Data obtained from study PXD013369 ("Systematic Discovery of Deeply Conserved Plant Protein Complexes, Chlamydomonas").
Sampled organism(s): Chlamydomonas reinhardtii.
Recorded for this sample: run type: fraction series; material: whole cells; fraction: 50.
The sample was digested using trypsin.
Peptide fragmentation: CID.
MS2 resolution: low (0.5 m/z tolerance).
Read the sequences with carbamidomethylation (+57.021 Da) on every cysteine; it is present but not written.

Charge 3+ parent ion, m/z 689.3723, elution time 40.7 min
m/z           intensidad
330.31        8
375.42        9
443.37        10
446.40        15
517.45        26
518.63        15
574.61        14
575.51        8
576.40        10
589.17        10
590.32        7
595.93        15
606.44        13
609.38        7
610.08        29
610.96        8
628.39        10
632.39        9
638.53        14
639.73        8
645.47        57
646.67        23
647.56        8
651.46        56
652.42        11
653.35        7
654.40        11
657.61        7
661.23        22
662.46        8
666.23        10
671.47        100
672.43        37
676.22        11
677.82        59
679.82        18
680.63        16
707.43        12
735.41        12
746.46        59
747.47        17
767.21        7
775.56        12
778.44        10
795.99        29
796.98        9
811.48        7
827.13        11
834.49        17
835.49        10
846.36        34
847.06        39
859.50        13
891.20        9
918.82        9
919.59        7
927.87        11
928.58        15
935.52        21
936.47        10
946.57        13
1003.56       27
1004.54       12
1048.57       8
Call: DGLKKPNFYGSLTQAATVR (99%)
Formula: C92H148N26O28
Precursor mass error: -0.3 ppm
Intensity explained: 38%
Protein: inositol-3-phosphate synthase (CHLRE_03g180250v5, A8IDE6)
Location: 91-109
Organism: Chlamydomonas reinhardtii
Observed mass: 2065.095 Da
Stretches of unproven order: G2-L3, K5-N7, F8-Y9, G10-S11, T17-R19
Assigned peaks:
375.42	y3
446.40	y4
517.45	y5
628.39	y6-NH3
645.47	y6
646.67	y6 iso1
651.46	y18^3
657.61	y12^2
661.23	b12^2
746.46	y7
747.47	y7 iso1
775.56	b14^2
827.13	y15^2
846.36	b16^2
859.50	y8
891.20	y16^2
946.57	y9 or b18^2
1003.56	y10
1004.54	y10 iso1